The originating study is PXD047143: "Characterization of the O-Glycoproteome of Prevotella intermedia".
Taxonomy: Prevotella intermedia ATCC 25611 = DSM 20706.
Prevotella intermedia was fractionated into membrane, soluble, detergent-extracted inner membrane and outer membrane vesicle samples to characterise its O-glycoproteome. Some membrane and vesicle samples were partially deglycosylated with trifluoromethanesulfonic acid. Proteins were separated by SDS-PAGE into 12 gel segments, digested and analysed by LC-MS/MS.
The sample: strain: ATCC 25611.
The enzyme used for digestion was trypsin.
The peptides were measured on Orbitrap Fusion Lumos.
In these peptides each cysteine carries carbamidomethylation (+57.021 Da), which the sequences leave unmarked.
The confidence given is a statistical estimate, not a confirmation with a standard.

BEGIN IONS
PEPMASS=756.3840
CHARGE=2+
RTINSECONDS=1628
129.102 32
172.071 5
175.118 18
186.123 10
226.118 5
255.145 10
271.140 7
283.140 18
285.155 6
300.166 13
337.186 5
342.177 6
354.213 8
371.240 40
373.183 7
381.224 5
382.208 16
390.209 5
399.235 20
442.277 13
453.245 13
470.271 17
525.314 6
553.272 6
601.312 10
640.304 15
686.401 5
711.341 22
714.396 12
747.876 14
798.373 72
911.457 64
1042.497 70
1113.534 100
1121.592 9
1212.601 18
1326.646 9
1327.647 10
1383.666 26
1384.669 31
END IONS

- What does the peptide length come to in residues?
  It has 14 residues.

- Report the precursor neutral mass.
  1510.753 Da, calculated as (m/z − 1.00728) × 2.

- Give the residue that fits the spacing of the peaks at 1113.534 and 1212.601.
  They sit 99.067 apart, and that matches valine (V) (residue mass 99.068).

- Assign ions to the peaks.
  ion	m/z
y1	175.12
y3	390.21
y4	553.27
y5	640.30
y6	711.34
y7	798.37
y8	911.46
y9	1042.50
y10	1113.53
y11	1212.60
y12	1326.65
y13	1383.67
b2	186.12
b3	300.17
b4	399.24
b5	470.27
b6	601.31
b7	714.40
y3-NH3	373.18
b3-NH3	283.14
b4-H2O	381.22
b4-NH3	382.21
b5-NH3	453.25
a4	371.24
a5	442.28
a7	686.40
parent-NH3 2+	747.88
internal-GN	172.07
internal-GNV	271.14
internal-NVA	285.16
internal-GNVA	342.18
y12 13C	1327.65
y13 13C	1384.67

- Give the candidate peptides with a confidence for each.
  KGNVAMLSASYSQR
Reliability: near certain

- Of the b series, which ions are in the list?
  b2, b3, b4, b5, b6 and b7.

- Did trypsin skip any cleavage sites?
  1 missed, following K1.

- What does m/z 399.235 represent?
  The signal at m/z 399.235 is annotated b4: the first 4 residues (KGNV), charge 1+.

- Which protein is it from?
  TonB-dependent receptor (CTM58_08615, A0A2M8TW07), residues 267 to 280 (not unique: other genes encoding it, 12).